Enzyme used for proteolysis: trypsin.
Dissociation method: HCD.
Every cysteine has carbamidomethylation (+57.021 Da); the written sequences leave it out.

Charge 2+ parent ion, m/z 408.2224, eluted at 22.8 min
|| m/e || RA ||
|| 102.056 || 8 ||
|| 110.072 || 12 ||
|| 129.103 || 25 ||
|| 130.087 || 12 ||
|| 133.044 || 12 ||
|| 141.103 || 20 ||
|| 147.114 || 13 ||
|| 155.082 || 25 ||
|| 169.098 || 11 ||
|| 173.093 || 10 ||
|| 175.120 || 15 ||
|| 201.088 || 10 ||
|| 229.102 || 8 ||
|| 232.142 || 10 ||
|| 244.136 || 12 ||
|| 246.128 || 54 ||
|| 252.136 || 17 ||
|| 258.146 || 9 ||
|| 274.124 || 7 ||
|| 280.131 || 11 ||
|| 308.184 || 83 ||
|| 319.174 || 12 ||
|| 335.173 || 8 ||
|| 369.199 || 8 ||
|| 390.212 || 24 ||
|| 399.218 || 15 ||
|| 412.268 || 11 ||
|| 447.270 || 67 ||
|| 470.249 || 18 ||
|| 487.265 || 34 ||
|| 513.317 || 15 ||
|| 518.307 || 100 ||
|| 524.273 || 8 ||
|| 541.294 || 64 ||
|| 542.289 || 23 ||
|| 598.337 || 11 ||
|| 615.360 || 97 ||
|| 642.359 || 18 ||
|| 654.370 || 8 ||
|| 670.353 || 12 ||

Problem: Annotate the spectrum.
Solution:
518.31: y5
615.36: y6
308.18: y6^2
447.27: y4
129.10: y1-H2O
141.10: int. PA-CO
399.22: parent-H2O^2
147.11: y1
130.09: y1-NH3
598.34: y6-NH3
280.13: b3-H2O
169.10: int. PA
201.09: b2
173.09: a2
335.17: b7^2

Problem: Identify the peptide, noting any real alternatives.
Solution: [Acetyl]-GTPASGRK, 98%

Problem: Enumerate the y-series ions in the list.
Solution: y1, y4, y5 and y6.